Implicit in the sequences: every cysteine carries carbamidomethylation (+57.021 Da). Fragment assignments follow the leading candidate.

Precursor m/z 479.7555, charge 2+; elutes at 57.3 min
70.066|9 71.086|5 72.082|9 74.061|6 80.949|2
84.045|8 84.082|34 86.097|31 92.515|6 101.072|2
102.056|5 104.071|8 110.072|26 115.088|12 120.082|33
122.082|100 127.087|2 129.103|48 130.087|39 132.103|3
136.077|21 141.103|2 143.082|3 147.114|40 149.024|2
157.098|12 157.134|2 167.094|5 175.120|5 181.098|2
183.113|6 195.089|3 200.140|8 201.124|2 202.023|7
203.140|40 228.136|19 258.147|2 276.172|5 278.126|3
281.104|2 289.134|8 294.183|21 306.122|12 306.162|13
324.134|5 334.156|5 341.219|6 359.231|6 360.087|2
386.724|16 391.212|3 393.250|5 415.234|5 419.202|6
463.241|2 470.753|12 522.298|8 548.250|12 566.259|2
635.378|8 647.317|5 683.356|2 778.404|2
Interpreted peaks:
| m/z | ion |
|---|---|
| 129.103 | y1-H2O |
| 147.114 | y1 |
| 130.087 | y1-NH3 |
| 84.082 | imm(K-NH3) |
| 120.082 | imm(F) |
| 86.097 | imm(L/I) |
| 110.072 | imm(H) |
| 294.183 | y2 |
| 386.724 | y6^2 |
| 470.753 | parent-H2O^2 |
| 306.122 | b3-H2O |
| 548.250 | b5-H2O |
| 72.082 | imm(V) |
| 522.298 | y4 |
| 84.045 | imm(E-H2O) |
| 635.378 | y5 |
| 419.202 | b4-H2O |
| 393.250 | y3 |
| 647.317 | b6-H2O |
| 167.094 | int(GH-CO) |
| 102.056 | a1 |
| 324.134 | b3 |
| 276.172 | y2-H2O |
| 415.234 | y7^2 |
| 195.089 | int(GH) |
| 566.259 | b5 |
Possible peptides:
- EGHIEVFK - 99%
Modified residues: none
Calculated monoisotopic mass: 957.4920 Da
Error: +4.7 ppm
Matched intensity: 54%
Taxon: Ixodes scapularis
Order not fixed by the main ion series: none

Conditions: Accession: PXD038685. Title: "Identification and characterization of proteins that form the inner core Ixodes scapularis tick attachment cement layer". The study covers Ixodes scapularis and Oryctolagus cuniculus. Sample details: extract: urea protein extract, trypsin digest. Proteins were subjected to digestion with trypsin. The mass spectrometer used for acquisition was Q Exactive HF.